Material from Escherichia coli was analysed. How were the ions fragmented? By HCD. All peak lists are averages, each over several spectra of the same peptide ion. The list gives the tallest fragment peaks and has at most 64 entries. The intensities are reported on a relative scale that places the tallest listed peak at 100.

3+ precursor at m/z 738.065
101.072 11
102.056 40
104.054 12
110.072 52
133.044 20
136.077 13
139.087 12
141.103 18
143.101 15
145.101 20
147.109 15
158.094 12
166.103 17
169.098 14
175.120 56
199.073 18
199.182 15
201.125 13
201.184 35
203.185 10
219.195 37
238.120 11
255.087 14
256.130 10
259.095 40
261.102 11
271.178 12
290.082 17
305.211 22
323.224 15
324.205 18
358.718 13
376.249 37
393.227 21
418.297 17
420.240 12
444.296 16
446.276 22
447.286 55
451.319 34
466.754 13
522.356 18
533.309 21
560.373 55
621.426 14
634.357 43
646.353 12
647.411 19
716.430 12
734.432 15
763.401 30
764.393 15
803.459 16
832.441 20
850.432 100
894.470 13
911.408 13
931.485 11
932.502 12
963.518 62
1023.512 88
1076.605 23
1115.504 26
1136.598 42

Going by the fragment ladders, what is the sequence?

At charge 3+, a precursor m/z of 738.065 gives a neutral mass of 2211.173 Da.

The y-ion series, read from the C-terminus, with a start of 19.018 (water plus a proton):
y1 175.120: +156.102 = R
y(n) 446.276: +271.156 = a stretch that the mass alone does not identify
y(n) 533.309: +87.033 = S
y(n) 634.357: +101.048 = T
y(n) 763.401: +129.044 = E
y(n) 850.432: +87.031 = S
y(n) 963.518: +113.086 = L/I
y(n) 1076.605: +113.087 = L/I
Delta (MH+ - last y): 1135.58 = a stretch that the mass alone does not identify

Here is the b series, read from the N-terminus and starting from a proton (1.007):
b1 376.249: +375.242 = A with the terminal +304.21
b2 447.286: +71.037 = A
b3 560.373: +113.087 = L/I
b4 647.411: +87.038 = S
b5 734.432: +87.021 = S
b(n) 894.470: +160.038 = a mass that would fit C + G
b(n) 1023.512: +129.042 = E
b(n) 1136.598: +113.086 = L/I

From these steps alone: [iTRAQ8plex]-AALSS(160.038 Da)ELLLSETS(271.156 Da)R. Mass does not tell L from I, so L stands for either.

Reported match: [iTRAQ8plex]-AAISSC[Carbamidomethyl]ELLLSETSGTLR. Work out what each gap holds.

160.038 Da is C[Carbamidomethyl], whose residues add up to 160.031.
271.156 Da is GTL, whose residues add up to 271.153.
Peptide mass: 2211.172 Da (calculated).

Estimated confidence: 99%
Peak assignments:
175.120: y1+
446.276: y4+
533.309: y5+
634.357: y6+
763.401: y7+
850.432: y8+
963.518: y9+
1076.605: y10+
376.249: b1+
447.286: b2+
560.373: b3+
647.411: b4+
734.432: b5+
894.470: b6+
1023.512: b7+
1136.598: b8+
158.094: y1-NH3+
271.178: y2-NH3+
716.430: b5-H2O+
201.125: int(IS)
290.082: int(C[Carbamidomethyl]E)
102.056: immonium E
133.044: immonium C(cam)
305.211: whole tag
764.393: y7+ M+1